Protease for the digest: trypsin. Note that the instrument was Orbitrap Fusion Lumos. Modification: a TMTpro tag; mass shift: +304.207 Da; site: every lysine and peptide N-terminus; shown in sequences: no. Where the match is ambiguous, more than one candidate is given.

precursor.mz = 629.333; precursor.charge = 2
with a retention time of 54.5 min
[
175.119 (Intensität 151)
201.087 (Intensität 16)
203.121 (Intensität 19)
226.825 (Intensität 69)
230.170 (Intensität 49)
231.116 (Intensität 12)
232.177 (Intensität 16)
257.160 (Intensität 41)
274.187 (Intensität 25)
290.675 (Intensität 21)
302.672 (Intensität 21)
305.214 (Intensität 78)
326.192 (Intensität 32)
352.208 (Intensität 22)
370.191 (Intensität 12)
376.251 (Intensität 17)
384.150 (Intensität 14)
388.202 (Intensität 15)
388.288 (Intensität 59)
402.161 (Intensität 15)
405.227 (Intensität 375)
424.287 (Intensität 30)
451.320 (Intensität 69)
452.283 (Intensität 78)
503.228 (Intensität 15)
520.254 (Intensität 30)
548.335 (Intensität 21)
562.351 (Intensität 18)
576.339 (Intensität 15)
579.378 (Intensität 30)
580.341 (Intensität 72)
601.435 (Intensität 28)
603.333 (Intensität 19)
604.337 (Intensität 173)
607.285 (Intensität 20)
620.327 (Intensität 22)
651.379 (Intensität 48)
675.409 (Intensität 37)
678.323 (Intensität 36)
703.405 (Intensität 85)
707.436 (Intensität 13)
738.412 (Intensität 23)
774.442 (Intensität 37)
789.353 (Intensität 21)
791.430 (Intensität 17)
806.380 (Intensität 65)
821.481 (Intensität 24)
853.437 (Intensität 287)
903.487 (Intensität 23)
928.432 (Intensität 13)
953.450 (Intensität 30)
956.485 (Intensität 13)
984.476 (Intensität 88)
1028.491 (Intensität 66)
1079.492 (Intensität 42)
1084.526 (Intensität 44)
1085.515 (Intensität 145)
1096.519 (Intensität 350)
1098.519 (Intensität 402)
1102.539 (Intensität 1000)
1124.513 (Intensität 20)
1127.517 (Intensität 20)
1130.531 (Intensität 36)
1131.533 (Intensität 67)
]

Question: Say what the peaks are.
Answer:
405.227 → y3+
853.437 → b5+
175.119 → y1+
984.476 → b6+
305.214 → cleaved tag
452.283 → b1+
580.341 → b2+
806.380 → y7+
651.379 → b3+
257.160 → y2-NH3+
678.323 → y6+
424.287 → a1+
520.254 → y4+
274.187 → y2+
738.412 → b4+
620.327 → precursor-H2O++
789.353 → y7-NH3+
607.285 → y5+
388.202 → y3-NH3+
503.228 → y4-NH3+
402.161 → internal QASD
956.485 → a6+

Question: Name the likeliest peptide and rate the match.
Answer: FQASDMVR, confident, 99%
Likely co-fragmented peptide: ANGGVAEMDKINQQK [z=4] - y1+ 451.320, y2+ 579.378, b4+ 604.337, b5+ 703.405, y3+ 707.436, b6+ 774.442, y4+ 821.481, b7+ 903.487